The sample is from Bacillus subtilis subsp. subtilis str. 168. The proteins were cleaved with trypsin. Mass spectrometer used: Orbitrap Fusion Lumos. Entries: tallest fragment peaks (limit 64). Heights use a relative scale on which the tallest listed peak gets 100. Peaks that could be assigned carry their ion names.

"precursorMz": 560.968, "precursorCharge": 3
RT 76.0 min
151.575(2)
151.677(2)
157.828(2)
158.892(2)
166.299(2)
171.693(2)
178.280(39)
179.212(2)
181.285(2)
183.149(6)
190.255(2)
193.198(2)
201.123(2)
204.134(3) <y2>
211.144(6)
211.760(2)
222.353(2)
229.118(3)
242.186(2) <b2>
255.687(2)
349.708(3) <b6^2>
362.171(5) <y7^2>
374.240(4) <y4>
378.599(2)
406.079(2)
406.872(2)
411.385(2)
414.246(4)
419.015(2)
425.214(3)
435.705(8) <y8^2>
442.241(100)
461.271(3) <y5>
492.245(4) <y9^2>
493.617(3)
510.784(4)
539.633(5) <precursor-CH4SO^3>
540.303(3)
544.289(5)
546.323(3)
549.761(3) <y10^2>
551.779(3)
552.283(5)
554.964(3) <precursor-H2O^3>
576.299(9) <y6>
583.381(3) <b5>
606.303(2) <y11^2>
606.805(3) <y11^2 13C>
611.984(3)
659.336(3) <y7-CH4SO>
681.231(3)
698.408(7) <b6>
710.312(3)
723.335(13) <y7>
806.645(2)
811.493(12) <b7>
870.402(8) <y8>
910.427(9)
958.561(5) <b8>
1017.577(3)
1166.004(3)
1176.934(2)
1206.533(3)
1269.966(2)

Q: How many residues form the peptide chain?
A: It contains 15 residues.

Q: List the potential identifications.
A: LKDIIDLFM(ox)DSGLGK
Estimated confidence: secure, 99%
Could also be: none close

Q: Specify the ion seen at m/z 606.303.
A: The peak at m/z 606.303 is assigned to y11^2, which represents the last 11 residues (IDLFMDSGLGK), charge 2+.

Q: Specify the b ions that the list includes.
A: b2, b5, b6, b7 and b8.